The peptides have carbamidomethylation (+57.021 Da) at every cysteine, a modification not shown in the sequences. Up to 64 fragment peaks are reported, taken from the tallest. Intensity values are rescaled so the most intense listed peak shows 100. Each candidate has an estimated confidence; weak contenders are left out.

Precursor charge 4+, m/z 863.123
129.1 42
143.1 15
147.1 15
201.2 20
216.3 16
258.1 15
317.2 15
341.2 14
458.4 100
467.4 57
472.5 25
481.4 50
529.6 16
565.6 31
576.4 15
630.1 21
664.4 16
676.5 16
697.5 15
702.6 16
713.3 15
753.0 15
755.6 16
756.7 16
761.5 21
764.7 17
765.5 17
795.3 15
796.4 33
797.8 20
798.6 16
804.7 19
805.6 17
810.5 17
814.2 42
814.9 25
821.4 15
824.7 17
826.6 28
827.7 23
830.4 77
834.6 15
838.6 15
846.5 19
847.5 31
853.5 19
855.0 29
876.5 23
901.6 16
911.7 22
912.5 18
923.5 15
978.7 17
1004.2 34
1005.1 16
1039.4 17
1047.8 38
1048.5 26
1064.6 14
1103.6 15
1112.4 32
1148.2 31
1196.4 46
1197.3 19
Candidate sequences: {"EQSHAEIS[Phospho]PPAESGQAVEECKEEGEEKQEK": 0.75, "EQS[Phospho]HAEISPPAESGQAVEECKEEGEEKQEK": 0.20}
Too few site-determining ions to place the modification firmly.
Neutral mass: 3448.463 Da
Peak annotations under the best match: 129.1 [y1-H2O] | 147.1 [y1] | 258.1 [b2] | 317.2 [a3] | 481.4 [b9-H3PO4++] | 565.6 [b11-H3PO4++] | 630.1 [b12-H3PO4++] | 697.5 [y11++] | 795.3 [b7] | 797.8 [y21+++] | 826.6 [y13++] | 830.4 [y22+++ or y7-NH3] | 838.6 [p-H3PO4++++] | 847.5 [y7] | 911.7 [y15++] | 1004.2 [y17++] | 1047.8 [y18++] | 1112.4 [y19++] | 1196.4 [y21++]

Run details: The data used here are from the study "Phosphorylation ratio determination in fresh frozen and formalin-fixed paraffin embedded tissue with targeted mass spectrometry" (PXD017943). In terms of species, the sample is from Homo sapiens. Sample conditions: material: fresh frozen brain tissue; clinical group: normal brain. Note that the instrument was Orbitrap Fusion Lumos. Fragment masses are of low resolution, good to about 0.5 m/z.